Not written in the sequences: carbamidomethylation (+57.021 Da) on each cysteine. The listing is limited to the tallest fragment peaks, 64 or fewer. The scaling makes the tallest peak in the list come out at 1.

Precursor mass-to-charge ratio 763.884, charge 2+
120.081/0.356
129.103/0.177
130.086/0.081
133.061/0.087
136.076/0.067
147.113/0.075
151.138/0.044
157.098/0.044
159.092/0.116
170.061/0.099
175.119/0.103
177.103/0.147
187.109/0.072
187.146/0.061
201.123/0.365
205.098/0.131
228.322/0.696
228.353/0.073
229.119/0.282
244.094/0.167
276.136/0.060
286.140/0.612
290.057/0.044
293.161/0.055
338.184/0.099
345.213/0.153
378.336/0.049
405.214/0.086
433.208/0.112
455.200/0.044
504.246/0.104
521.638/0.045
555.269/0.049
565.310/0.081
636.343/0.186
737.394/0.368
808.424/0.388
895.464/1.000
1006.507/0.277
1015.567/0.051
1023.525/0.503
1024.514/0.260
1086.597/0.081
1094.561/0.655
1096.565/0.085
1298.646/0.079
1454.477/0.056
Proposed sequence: DLGFAQSATANIYR
Assignment confidence: 99%
Calculated mass: 1525.7525 Da
Matched intensity: 66%
Bond coverage: 11 of 13
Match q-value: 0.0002
Source protein: Heme/hemopexin utilization protein C (hxuC, A0AAX2J509)
Protein positions: 292-305
Protein's organism: Kingella kingae
Observed mass: 1525.753 Da
Ions assigned: 175.12 = y1 | 338.18 = y2 | 565.31 = y4 | 636.34 = y5 | 737.39 = y6 | 808.42 = y7 | 895.46 = y8 | 1023.53 = y9 | 1094.56 = y10 | 1298.65 = y12 | 229.12 = b2 | 286.14 = b3 | 433.21 = b4 | 504.25 = b5 | 201.12 = a2 | 405.21 = a4 | 177.10 = int GF-CO | 205.10 = int GF | 276.14 = int GFA | 120.08 = imm. F | 136.08 = imm. Y

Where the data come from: Sample from Kingella kingae PYKK081. The sample: strain: KK03; genotype: wild type; material: purified type IV pili; medium: chocolate agar. The protease used was trypsin. The mass spectrometer was Orbitrap Exploris 480.